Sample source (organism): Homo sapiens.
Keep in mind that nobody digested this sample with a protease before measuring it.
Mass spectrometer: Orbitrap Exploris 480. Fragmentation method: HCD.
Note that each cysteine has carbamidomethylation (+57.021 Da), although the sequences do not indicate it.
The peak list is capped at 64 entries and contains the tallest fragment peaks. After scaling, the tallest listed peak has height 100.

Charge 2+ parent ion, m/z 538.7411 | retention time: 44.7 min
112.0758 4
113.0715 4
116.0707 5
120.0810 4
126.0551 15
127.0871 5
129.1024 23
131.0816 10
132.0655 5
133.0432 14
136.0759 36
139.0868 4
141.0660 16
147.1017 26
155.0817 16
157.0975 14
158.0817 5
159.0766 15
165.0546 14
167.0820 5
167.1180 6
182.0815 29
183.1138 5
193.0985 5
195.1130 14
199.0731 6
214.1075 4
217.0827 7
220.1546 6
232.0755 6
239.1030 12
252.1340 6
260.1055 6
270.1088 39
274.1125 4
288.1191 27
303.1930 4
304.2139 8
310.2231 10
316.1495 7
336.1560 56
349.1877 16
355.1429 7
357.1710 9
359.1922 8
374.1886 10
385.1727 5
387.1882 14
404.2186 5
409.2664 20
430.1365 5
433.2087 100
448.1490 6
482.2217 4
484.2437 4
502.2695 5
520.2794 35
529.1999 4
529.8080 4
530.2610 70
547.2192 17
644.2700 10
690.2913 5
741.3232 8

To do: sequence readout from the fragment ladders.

Precursor record: m/z 538.7411 | charge 2+ | neutral mass 1075.468 Da.

y series from the C-terminal end, starting value H2O + H+ (19.018):
y1 182.0815: +163.0637 = Y
y2 239.1030: +57.0215 = G
y3 336.1560: +97.0530 = P
y4 433.2087: +97.0527 = P
y5 530.2610: +97.0523 = P
y6 690.2913: +160.0303 = C(+57.02)
Whole peptide (MH+) minus the last y ion: 386.18 = a gap of unknown composition

b ladder as read from the N-terminus, with a proton (1.007) as the base:
b2 159.0766: +158.0693 = a mass that would fit A + S, or G + T
b3 288.1191: +129.0425 = E
b4 387.1882: +99.0691 = V
b5 547.2192: +160.0310 = C(+57.02)
b6 644.2700: +97.0508 = P
b7 741.3232: +97.0532 = P
Last b ion to whole peptide (MH+, less water): 317.14 = a gap of unknown composition

Partial sequence: <gap 158.0693>EVCPPPGY.

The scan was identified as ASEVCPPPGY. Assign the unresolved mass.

The gap of 158.0693 is AS, calculated 158.069.
Whole peptide: calculated 1075.464 Da, measured 1075.468.

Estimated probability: 99%
Peak annotations: {"y1": 182.0815, "y2": 239.1030, "y3": 336.1560, "y4": 433.2087, "y5": 530.2610, "y6": 690.2913, "b2": 159.0766, "b3": 288.1191, "b4": 387.1882, "b5": 547.2192, "b6": 644.2700, "b7": 741.3232, "b2-H2O": 141.0660, "b3-H2O": 270.1088, "a2": 131.0816, "a4": 359.1922, "internal PG-CO": 127.0871, "internal PG": 155.0817, "internal PP-CO": 167.1180, "internal PP": 195.1130, "internal SE-H2O": 199.0731, "internal SE": 217.0827, "internal PPG": 252.1340, "internal VC": 260.1055, "internal SEV": 316.1495, "internal PPPG": 349.1877, "internal CPP": 355.1429, "imm. C(cam)": 133.0432, "imm. Y": 136.0759}